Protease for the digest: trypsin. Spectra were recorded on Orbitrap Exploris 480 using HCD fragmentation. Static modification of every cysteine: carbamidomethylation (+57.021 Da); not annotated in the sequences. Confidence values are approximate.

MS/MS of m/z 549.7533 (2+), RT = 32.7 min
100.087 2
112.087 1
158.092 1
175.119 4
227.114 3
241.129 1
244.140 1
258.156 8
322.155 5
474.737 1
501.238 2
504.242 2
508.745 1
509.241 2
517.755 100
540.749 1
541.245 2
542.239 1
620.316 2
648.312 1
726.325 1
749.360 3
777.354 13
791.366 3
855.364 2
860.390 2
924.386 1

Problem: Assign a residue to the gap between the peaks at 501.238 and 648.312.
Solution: gap=147.074; residue=phenylalanine (F); residue mass=147.068

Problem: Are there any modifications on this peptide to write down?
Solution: Yes, namely oxidation on M7.

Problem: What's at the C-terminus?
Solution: R, that is, arginine.

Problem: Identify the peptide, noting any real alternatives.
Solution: SREQFEM(ox)R
Chance of being right: 99%
Next best: n/a

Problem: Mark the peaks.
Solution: {"517.755": "p-CH4SO++", "777.354": "b6", "258.156": "y2-CH4SO", "322.155": "y2", "175.119": "y1", "749.360": "a6", "227.114": "b2-NH3", "791.366": "y6-CH4SO", "855.364": "y6", "541.245": "p-NH3++", "620.316": "a5", "860.390": "b7-CH4SO", "501.238": "b4", "540.749": "p-H2O++", "112.087": "Imm-R-NH3", "924.386": "b7", "158.092": "y1-NH3", "648.312": "b5", "244.140": "b2", "726.325": "y5"}